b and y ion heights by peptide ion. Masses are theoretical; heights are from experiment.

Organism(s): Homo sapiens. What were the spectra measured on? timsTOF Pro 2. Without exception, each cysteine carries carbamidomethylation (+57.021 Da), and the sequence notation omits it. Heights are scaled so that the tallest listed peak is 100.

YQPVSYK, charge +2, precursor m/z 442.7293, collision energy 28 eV
[292.129, 33] [b2]
[310.176, 34] [y2]
[397.208, 13] [y3]
[496.277, 29] [y4]
[575.282, 11] [b5]
[593.329, 100] [y5]

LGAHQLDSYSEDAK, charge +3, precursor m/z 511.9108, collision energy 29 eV
[254.137, 28] [b5^2]
[333.177, 20] [y3]
[368.193, 7] [b7^2]
[379.209, 32] [b4]
[411.709, 40] [b8^2]
[462.219, 9] [y4]
[507.267, 43] [b5]
[514.233, 21] [y9^2]
[549.251, 100] [y5]
[601.278, 15] [b11^2]
[620.352, 19] [b6]
[646.791, 25] [y11^2]
[694.310, 3] [b13^2]
[710.821, 16] [y13^2]
[712.315, 28] [y6]
[735.378, 26] [b7]
[799.347, 47] [y7]
[822.410, 18] [b8]
[914.374, 9] [y8]
[1027.458, 13] [y9]
[1155.516, 11] [y10]

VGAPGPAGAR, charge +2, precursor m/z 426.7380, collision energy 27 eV
[303.178, 9] [y3]
[374.215, 41] [y4]
[382.208, 14] [b5]
[471.267, 21] [y5]
[528.289, 57] [y6]
[607.320, 5] [b8]
[625.342, 100] [y7]
[696.379, 9] [y8]
[753.400, 49] [y9]

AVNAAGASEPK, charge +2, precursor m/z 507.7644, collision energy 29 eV
[285.156, 60] [b3]
[460.240, 31] [y4]
[484.251, 83] [b6]
[588.299, 35] [y6]
[659.336, 100] [y7]
[730.373, 26] [y8]
[844.416, 38] [y9]

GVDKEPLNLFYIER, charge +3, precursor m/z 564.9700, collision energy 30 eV
[400.219, 32] [b4]
[417.246, 39] [y3]
[483.766, 63] [b9^2]
[529.262, 45] [b5]
[580.309, 90] [y4]
[582.824, 44] [y9^2]
[626.314, 43] [b6]
[711.393, 24] [y11^2]
[727.377, 100] [y5]
[739.398, 48] [b7]
[840.461, 61] [y6]
[853.441, 29] [b8]
[954.504, 59] [y7]
[966.525, 41] [b9]
[1113.594, 35] [b10]
[1164.641, 16] [y9]
[1293.684, 7] [y10]

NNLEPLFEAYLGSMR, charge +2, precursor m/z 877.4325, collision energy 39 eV
[229.093, 29] [b2]
[306.159, 5] [y2]
[342.177, 62] [b3]
[393.191, 4] [y3]
[450.213, 23] [y4]
[471.220, 100] [b4]
[563.297, 11] [y5]
[568.273, 11] [b5]
[681.357, 10] [b6]
[726.360, 15] [y6]
[797.397, 9] [y7]
[828.425, 15] [b7]
[926.440, 21] [y8]
[957.468, 8] [b8]
[1028.505, 12] [b9]
[1073.508, 21] [y9]
[1186.593, 4] [y10]
[1191.568, 1] [b10]
[1283.645, 77] [y11]
[1304.652, 7] [b11]
[1361.674, 4] [b12]
[1412.688, 12] [y12]
[1525.772, 6] [y13]

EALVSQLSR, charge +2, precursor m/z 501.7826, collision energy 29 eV
[262.151, 10] [y2]
[314.171, 8] [b3]
[375.235, 12] [y3]
[413.239, 9] [b4]
[500.271, 13] [b5]
[503.294, 21] [y4]
[590.326, 100] [y5]
[689.394, 41] [y6]
[741.414, 3] [b7]
[802.478, 16] [y7]
[873.515, 11] [y8]